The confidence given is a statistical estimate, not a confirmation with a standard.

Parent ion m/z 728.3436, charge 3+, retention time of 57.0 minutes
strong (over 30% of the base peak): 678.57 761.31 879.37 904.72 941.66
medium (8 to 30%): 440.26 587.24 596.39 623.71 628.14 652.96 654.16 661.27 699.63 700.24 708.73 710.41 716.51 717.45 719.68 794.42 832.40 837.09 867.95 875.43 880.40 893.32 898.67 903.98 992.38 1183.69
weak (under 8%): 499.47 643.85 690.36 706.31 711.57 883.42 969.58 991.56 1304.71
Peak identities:
y7(2+): 440.26
b10-H2O(2+): 587.24
b10(2+): 596.39
y15(3+): 628.14
b11-H2O(2+): 643.85
b11(2+): 652.96
y16(3+): 661.27
y13(2+): 832.40
y14(2+): 867.95
y7: 879.37
y7 M+1: 880.40
y15(2+): 941.66
y8: 992.38
b11: 1304.71
Proposed peptides: {"DSVFAFHHSYLPDYVEEK": "strong"}
PTMs: none; Mass error: +3.8 ppm; Intensity explained: 37%; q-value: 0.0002; Precursor neutral mass: 2182.009 Da; Stretches of unproven order: D1-S2, F6-Y10, P12-K18

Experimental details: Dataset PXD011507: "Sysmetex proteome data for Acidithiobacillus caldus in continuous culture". Taxonomy: Acidithiobacillus caldus. Sample details: strain: DSM 8584; genome: GCF_000175575.2; setting: axenic continuous culture, 38 °C; medium: Mackintosh basal salt medium with 5 mM potassium tetrathionate, pH 2.0. Cleaved with trypsin. Instrument: LTQ Orbitrap Elite; fragmentation: CID. Fragments were measured at unit resolution, so match them within 0.5 m/z.